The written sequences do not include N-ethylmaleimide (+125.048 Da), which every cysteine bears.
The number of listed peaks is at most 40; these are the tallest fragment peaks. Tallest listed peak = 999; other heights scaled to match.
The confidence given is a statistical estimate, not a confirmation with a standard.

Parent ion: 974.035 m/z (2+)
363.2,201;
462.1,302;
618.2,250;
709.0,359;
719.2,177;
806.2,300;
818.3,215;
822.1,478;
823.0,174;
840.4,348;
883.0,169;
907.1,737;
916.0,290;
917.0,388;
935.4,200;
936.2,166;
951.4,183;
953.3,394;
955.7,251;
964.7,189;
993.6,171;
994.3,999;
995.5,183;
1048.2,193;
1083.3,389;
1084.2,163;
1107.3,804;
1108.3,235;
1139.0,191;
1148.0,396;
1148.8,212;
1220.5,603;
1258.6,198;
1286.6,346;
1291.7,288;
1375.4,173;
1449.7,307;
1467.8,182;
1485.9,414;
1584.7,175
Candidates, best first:
- VLN[Deamidated]GLGTAIISTSTGVVTDK (0.90)
Modifications: deamidation on N3; Elemental formula: C84H147N21O31; Monoisotopic mass: 1946.0572 Da; Explained intensity: 57%; Stretches of unproven order: V1-L5, G6-T7, G15-V16, T18-K20
Interpreted peaks:
y3+: 363.2
y4+: 462.1
y6+: 618.2
y7+: 719.2
y8+: 806.2
b9+: 840.4
y9+: 907.1
b10-H2O+: 935.4
b10+: 953.3
prec-H2O++: 964.7
y10+: 994.3
y11+: 1107.3
y11+ isotope: 1108.3
y12+: 1220.5
y13+: 1291.7
y15+: 1449.7
b16-H2O+: 1467.8
b16+: 1485.9
b17+: 1584.7

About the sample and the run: Digestion of the proteins employed trypsin. MS2 spectra: CID, acquired on Orbitrap Fusion Lumos. MS2 resolution: low (0.5 m/z tolerance).